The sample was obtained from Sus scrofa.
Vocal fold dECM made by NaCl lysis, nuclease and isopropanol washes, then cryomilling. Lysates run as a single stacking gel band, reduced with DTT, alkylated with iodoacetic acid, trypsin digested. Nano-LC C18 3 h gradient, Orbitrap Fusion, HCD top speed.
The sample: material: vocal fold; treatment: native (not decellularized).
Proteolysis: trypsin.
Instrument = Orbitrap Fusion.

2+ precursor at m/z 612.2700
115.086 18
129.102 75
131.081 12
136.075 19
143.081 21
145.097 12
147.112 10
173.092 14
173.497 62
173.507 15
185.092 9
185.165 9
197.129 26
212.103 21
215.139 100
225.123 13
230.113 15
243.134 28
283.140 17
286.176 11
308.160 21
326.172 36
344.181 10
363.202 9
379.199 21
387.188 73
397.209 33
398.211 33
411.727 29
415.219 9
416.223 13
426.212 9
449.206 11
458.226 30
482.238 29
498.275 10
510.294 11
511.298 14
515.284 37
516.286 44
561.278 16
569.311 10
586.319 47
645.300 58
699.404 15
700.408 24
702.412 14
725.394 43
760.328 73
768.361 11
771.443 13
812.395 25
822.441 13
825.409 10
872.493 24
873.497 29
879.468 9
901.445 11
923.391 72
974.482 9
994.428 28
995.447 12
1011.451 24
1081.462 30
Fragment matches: 115.086 a2; 136.075 immonium Y; 143.081 b2; 212.103 b3-H2O; 230.113 b3; 283.140 b4-H2O; 482.238 y4; 645.300 y5; 760.328 y6; 923.391 y7; 994.428 y8; 1081.462 y9
Leading candidate: AASAYN[Deamidated]YGYSR
Confidence: secure
PTMs: deamidation on N6
Calculated mass: 1222.5255 Da
Mass error: -0.0 ppm
Share of listed intensity explained: 25%
Order not shown by the fragments: G8-R11